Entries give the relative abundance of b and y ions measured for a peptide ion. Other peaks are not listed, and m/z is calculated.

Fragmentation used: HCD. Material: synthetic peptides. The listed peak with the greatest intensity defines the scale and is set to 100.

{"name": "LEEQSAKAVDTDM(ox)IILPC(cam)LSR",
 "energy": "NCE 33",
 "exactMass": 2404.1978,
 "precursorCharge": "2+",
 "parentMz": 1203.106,
 "mzs": [175.119, 243.134, 500.235, 632.318, 658.304, 745.403, 786.399, 857.436, 858.487, 956.505, 971.571, 1071.532, 1118.606, 1548.776, 1619.813],
 "intensities": [7, 15, 6, 100, 8, 40, 6, 27, 21, 15, 5, 16, 7, 7, 6],
 "ion": ["y1", "b2", "b4", "y5", "b6", "y6", "b7", "b8", "y7", "b9", "y8", "b10", "y9", "y13", "y14"]}

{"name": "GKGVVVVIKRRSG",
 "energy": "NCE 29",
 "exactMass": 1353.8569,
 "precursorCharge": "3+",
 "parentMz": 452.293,
 "mzs": [186.124, 243.145, 319.172, 342.214, 408.264, 441.282, 457.798, 507.333, 556.867, 585.378],
 "intensities": [9, 1, 1, 1, 1, 2, 3, 15, 8, 100],
 "ion": ["b2", "b3", "y3", "b4", "y7^2", "b5", "y8^2", "y9^2", "y10^2", "y11^2"]}

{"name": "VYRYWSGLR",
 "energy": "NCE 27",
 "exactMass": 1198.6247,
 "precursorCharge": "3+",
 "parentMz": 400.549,
 "mzs": [175.119, 210.124, 216.632, 263.139, 288.203, 345.224, 384.695, 419.240, 428.211, 432.257, 469.254, 550.785, 582.303, 618.336, 768.383, 781.399],
 "intensities": [5, 1, 1, 1, 1, 10, 1, 2, 1, 21, 18, 100, 2, 3, 1, 3],
 "ion": ["y1", "b3^2", "y4^2", "b2", "y2", "y3", "b5^2", "b3", "b6^2", "y4", "y7^2", "y8^2", "b4", "y5", "b5", "y6"]}

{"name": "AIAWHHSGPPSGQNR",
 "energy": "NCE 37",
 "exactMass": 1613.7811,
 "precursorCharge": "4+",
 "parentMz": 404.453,
 "mzs": [175.119, 185.128, 256.166, 289.162, 400.197, 417.220, 430.712, 474.242, 479.238, 561.274, 579.304, 658.327, 716.363, 755.379, 812.401, 860.416, 899.433],
 "intensities": [62, 59, 5, 51, 36, 31, 42, 100, 10, 75, 5, 79, 4, 9, 4, 14, 10],
 "ion": ["y1", "b2", "b3", "y2", "b12^3", "y3", "b8^2", "y4", "b9^2", "y5", "b5", "y6", "b6", "y7", "y8", "b8", "y9"]}

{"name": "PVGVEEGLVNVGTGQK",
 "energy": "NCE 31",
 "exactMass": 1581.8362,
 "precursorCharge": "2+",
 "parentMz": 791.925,
 "mzs": [147.113, 197.128, 254.150, 332.193, 353.218, 482.261, 490.262, 589.330, 611.304, 668.325, 781.409, 802.442, 972.547, 1101.590, 1230.632, 1386.722],
 "intensities": [100, 79, 87, 23, 77, 49, 65, 37, 32, 35, 37, 33, 78, 52, 70, 83],
 "ion": ["y1", "b2", "b3", "y3", "b4", "b5", "y5", "y6", "b6", "b7", "b8", "y8", "y10", "y11", "y12", "y14"]}

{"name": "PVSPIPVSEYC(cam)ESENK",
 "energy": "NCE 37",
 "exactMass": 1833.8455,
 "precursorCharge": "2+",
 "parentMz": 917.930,
 "mzs": [147.113, 197.128, 261.156, 284.160, 381.213, 477.230, 494.297, 606.273, 766.304, 929.367, 1058.410, 1145.442, 1341.563],
 "intensities": [11, 98, 30, 100, 21, 34, 11, 9, 31, 28, 9, 28, 71],
 "ion": ["y1", "b2", "y2", "b3", "b4", "y4", "b5", "y5", "y6", "y7", "y8", "y9", "y11"]}

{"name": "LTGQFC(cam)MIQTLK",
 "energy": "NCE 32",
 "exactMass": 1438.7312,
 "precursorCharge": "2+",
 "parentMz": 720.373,
 "mzs": [147.113, 215.139, 260.197, 272.160, 361.245, 400.219, 447.233, 489.303, 520.767, 547.287, 584.796, 602.387, 613.307, 663.831, 707.318, 733.428, 838.359, 893.458, 951.443, 1040.527, 1079.501, 1168.585, 1225.607, 1326.654],
 "intensities": [30, 66, 17, 1, 43, 14, 7, 51, 10, 6, 3, 41, 3, 4, 2, 51, 5, 97, 3, 100, 3, 8, 56, 10],
 "ion": ["y1", "b2", "y2", "b3", "y3", "b4", "y7^2", "y4", "y8^2", "b5", "y9^2", "y5", "y10^2", "y11^2", "b6", "y6", "b7", "y7", "b8", "y8", "b9", "y9", "y10", "y11"]}